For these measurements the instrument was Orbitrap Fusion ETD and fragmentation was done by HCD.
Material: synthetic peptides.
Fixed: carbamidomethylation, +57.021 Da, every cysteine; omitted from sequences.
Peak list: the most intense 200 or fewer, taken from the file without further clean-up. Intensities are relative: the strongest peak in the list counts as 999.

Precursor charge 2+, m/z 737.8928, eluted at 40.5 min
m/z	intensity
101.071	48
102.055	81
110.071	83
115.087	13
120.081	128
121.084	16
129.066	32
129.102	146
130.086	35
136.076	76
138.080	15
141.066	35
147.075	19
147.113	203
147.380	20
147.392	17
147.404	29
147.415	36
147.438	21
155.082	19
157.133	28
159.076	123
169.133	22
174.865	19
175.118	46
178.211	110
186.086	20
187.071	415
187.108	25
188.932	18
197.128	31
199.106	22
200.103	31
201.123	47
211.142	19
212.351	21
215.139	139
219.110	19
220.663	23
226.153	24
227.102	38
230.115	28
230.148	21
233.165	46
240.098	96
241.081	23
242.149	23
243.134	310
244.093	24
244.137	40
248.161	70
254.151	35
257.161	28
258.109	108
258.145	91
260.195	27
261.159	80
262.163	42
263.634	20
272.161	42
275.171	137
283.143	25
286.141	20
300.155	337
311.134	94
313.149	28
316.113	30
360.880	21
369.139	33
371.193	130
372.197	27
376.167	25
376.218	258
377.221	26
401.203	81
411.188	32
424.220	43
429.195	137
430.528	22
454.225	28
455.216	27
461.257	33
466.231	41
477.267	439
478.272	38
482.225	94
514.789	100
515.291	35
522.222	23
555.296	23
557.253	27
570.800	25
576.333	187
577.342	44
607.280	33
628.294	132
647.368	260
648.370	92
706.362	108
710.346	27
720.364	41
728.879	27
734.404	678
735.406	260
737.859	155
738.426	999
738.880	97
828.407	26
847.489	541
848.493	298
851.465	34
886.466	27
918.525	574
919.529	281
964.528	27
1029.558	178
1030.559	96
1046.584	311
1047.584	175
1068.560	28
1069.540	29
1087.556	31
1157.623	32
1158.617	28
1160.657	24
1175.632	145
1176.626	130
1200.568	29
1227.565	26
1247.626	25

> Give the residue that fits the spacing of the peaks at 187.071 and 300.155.
Spacing 113.084 -> leucine or isoleucine (L/I), residue mass 113.084.

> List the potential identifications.
GELEQALSAVTTQK
Match confidence: high, 99%
Other contenders: none

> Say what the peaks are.
101.071 immonium Q, 102.055 immonium E, 129.102 y1-H2O, 130.086 y1-NH3, 147.113 y1, 159.076 a2, 187.071 b2, 200.103 QA internal, 201.123 LS internal, 215.139 EL-CO internal, 230.115 TQ internal, 240.098 EQ-H2O internal, 243.134 EL internal, 244.137 EL internal 13C, 257.161 y2-H2O, 258.109 EQ internal, 258.145 y2-NH3, 272.161 a3, 275.171 y2, 300.155 b3, 371.193 LEQ internal, 372.197 LEQ internal 13C, 376.218 y3, 377.221 y3 13C, 401.203 a4, 411.188 b4-H2O, 429.195 b4, 477.267 y4, 478.272 y4 13C, 514.789 y10-H2O++, 515.291 y10-H2O++ 13C, 557.253 b5, 576.333 y5, 577.342 y5 13C, 628.294 b6, 647.368 y6, 648.370 y6 13C, 728.879 p-H2O++, 734.404 y7, 735.406 y7 13C, 828.407 b8, 847.489 y8, 848.493 y8 13C, 918.525 y9, 919.529 y9 13C, 1029.558 y10-NH3, 1030.559 y10-NH3 13C, 1046.584 y10, 1047.584 y10 13C, 1157.623 y11-H2O, 1158.617 y11-H2O 13C, 1175.632 y11, 1176.626 y11 13C

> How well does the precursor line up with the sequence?
Theory gives m/z 737.8910; the error is then +2.4 ppm.

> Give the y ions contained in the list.
y1, y2, y3, y4, y5, y6, y7, y8, y9, y10 and y11.